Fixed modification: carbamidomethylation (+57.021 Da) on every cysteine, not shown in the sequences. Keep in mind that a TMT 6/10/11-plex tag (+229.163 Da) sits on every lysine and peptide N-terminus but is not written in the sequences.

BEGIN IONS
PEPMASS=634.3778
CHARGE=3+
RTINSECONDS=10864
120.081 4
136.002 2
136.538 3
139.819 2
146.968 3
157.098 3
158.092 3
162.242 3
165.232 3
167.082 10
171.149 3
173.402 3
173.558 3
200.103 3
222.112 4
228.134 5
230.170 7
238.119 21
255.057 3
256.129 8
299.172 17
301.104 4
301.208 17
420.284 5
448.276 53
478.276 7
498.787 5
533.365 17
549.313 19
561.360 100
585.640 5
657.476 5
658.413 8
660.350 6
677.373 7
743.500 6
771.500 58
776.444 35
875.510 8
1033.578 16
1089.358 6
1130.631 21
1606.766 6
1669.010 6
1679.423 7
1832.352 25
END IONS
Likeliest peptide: AFIPLPSAVVQAVFGR (0.99)
Formula: C88[13C]4H146N21[15N]O21; Calculated monoisotopic mass: 1900.1137 Da; Mass error: -1.1 ppm; Explained intensity: 80%; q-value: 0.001; Protein match: Epimerase family protein SDR39U1 (SDR39U1, Q9NRG7); Residues: 240-255; Measured neutral mass: 1900.112 Da; Residues the ladder does not order: S7-A8, V13-R16
Annotation:
  120.08 F immonium
  158.09 y1-NH3
  200.10 QA internal
  228.13 VQ internal
  230.17 whole tag
  238.12 PSA-H2O internal
  256.13 PSA internal
  299.17 VQA internal
  301.21 b1
  420.28 a2
  448.28 b2
  478.28 y4
  533.37 a3
  549.31 y5
  561.36 b3
  658.41 b4
  660.35 y6-NH3
  677.37 y6
  743.50 a5
  771.50 b5
  776.44 y7
  875.51 y8
  1033.58 y10
  1130.63 y11

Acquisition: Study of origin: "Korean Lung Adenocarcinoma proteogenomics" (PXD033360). The specimen is from Homo sapiens. Conditions of this sample: material: lung tissue; clinical group: never-smoker lung adenocarcinoma without EGFR or ALK alteration; extract: tryptic peptides, high-pH reversed-phase fraction, global proteome; fraction: 17. Digestion of the proteins employed trypsin. Mass spectrometer: Q Exactive. Fragmentation method: HCD.